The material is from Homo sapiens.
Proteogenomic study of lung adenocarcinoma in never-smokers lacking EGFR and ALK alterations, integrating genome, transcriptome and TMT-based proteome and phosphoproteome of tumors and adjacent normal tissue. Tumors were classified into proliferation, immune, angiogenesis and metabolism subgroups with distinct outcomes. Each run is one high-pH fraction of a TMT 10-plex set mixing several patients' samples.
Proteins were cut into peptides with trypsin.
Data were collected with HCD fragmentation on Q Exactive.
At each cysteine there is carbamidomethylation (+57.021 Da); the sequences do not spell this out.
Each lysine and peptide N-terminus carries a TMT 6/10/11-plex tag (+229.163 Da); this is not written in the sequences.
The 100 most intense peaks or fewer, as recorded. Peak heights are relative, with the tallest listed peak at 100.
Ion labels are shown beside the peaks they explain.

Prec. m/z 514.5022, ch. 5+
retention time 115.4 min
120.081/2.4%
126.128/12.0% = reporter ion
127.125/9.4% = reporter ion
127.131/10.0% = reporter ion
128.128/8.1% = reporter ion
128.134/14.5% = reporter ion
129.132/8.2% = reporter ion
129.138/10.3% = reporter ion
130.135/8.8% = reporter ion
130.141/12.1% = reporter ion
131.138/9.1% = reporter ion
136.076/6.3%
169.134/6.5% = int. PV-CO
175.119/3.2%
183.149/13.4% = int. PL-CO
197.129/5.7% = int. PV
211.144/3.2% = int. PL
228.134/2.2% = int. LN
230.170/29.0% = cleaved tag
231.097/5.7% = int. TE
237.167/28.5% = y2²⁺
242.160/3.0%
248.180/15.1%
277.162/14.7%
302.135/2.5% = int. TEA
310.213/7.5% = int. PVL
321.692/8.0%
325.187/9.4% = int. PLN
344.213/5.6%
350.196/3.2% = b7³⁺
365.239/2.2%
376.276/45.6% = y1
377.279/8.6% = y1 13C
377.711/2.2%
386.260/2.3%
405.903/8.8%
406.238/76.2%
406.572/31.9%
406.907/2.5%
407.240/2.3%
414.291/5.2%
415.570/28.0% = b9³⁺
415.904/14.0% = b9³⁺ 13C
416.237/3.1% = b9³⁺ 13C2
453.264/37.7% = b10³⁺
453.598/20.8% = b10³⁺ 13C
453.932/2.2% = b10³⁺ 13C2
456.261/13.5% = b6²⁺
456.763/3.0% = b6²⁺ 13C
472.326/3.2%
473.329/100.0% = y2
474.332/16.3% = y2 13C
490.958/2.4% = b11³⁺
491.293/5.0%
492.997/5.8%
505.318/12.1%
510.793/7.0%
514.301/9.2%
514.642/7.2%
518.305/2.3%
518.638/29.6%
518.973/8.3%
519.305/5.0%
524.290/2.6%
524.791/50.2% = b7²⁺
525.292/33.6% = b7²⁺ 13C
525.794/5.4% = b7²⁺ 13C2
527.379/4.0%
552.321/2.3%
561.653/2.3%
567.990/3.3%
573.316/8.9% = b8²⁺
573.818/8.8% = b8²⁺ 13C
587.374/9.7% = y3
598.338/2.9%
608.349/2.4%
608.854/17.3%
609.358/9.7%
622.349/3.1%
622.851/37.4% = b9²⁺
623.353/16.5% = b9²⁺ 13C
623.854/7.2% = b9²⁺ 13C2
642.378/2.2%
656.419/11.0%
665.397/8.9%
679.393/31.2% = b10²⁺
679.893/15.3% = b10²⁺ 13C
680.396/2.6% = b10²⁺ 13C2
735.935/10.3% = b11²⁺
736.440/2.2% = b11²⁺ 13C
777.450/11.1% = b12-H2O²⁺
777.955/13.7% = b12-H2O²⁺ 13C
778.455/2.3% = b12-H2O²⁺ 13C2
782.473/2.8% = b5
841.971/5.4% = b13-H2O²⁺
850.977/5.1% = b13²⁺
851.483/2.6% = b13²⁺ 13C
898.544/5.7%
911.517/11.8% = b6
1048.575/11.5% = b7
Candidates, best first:
1) RVAPEEHPVLLTEAPLNPK (confidence 99%)
Mods: only the fixed ones
Formula: C111[13C]8H196N28[15N]2O32
Calculated mass: 2567.4841 Da
Explained intensity: 69%
Bonds covered: 11 of 18
Measured neutral mass: 2567.475 Da
Specificity: one end was not made by the enzyme
Residues whose order the peaks leave open: R1-E5, T12-E13, A14-L16